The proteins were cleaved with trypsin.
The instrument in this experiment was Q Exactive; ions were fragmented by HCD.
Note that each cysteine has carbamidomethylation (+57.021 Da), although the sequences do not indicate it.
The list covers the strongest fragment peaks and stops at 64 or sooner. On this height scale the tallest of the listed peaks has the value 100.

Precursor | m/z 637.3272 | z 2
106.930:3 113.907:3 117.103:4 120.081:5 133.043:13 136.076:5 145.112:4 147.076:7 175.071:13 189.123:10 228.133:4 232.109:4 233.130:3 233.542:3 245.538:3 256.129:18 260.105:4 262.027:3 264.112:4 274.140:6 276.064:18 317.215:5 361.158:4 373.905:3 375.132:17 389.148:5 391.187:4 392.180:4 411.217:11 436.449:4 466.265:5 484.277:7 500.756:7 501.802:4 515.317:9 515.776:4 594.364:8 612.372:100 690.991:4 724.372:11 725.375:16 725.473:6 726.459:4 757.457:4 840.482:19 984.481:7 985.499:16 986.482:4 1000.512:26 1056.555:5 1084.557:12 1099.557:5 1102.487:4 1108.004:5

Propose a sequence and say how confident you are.
SSVCDIPPTGLK, probability 99%

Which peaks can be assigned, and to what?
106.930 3 ?
113.907 3 ?
117.103 4 ?
120.081 5 ?
133.043 13 immonium C(cam)
136.076 5 ?
145.112 4 ?
147.076 7 a2
175.071 13 b2
189.123 10 ?
228.133 4 ?
232.109 4 internal VC-28
233.130 3 ?
233.542 3 ?
245.538 3 ?
256.129 18 b3-18
260.105 4 internal VC
262.027 3 ?
264.112 4 ?
274.140 6 b3
276.064 18 internal CD
317.215 5 y3
361.158 4 ?
373.905 3 ?
375.132 17 internal VCD
389.148 5 internal CDI
391.187 4 ?
392.180 4 ?
411.217 11 ?
436.449 4 ?
466.265 5 internal PPTGL
484.277 7 ?
500.756 7 y9^2
501.802 4 ?
515.317 9 y5
515.776 4 ?
594.364 8 y6-18
612.372 100 y6
690.991 4 ?
724.372 11 ?
725.375 16 ?
725.473 6 ?
726.459 4 ?
757.457 4 ?
840.482 19 y8
984.481 7 ?
985.499 16 ?
986.482 4 ?
1000.512 26 y9
1056.555 5 ?
1084.557 12 ?
1099.557 5 ?
1102.487 4 ?
1108.004 5 ?

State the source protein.
Tubulin beta chain (LOC112282599, A0A2K1KKE2), residues 437 to 448 (not unique: other genes encoding it, 7).

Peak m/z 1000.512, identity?
Identity of m/z 1000.512: y9 - the last 9 residues (CDIPPTGLK), charge 1+.